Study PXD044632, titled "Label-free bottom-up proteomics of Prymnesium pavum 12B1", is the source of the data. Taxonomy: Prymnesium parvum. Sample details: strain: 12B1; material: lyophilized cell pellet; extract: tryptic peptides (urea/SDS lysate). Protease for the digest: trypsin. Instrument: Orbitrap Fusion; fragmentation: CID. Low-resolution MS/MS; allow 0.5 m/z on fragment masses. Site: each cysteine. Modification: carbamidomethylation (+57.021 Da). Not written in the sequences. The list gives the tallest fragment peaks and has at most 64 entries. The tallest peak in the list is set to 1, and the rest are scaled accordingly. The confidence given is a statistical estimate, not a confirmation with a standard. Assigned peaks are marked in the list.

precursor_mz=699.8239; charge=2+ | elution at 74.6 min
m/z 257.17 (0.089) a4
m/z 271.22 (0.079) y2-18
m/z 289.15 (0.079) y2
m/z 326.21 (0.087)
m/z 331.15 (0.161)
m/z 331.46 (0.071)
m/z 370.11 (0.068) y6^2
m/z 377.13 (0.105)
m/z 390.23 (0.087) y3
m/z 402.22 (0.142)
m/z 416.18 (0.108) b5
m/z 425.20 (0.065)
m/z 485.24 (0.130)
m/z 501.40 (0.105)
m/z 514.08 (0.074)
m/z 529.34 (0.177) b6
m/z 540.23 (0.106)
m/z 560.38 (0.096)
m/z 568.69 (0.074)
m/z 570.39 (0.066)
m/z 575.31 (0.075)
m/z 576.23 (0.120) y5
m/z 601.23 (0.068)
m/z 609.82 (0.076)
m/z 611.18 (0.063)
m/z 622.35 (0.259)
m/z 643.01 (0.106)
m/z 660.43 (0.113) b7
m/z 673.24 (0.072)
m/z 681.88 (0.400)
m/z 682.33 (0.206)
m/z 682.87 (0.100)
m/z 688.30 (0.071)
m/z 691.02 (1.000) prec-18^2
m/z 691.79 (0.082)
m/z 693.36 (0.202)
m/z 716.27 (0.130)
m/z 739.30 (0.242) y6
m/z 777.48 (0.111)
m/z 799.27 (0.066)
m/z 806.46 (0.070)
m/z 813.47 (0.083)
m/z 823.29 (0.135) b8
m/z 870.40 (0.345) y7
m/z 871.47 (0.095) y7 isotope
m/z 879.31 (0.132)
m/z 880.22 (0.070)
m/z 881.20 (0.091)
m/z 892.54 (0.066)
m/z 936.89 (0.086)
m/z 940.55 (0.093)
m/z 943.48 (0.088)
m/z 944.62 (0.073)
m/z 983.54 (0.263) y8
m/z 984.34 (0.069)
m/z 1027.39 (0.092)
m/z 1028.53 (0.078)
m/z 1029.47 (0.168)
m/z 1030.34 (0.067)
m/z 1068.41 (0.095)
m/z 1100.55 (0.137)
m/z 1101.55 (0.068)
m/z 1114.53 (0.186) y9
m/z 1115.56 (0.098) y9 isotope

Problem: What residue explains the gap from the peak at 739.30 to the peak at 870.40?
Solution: It works out to 131.10, which fits methionine (M) (residue mass 131.04).

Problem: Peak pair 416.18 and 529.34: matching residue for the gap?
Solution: Delta = 113.16; match: leucine or isoleucine (L/I) (residue mass 113.08).

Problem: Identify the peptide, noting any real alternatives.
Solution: AGGVMIMYDATNR - 99%

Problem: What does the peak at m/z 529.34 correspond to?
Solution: m/z: 529.34 | Ion: b6 | Description: the first 6 residues (AGGVMI), charge 1+

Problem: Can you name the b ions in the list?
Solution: b5, b6, b7 and b8.

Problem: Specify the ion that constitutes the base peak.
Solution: The m/z 691.02 peak is prec-18^2, meaning the whole peptide after loss of water.

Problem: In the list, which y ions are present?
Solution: y2, y3, y5, y6, y7, y8 and y9.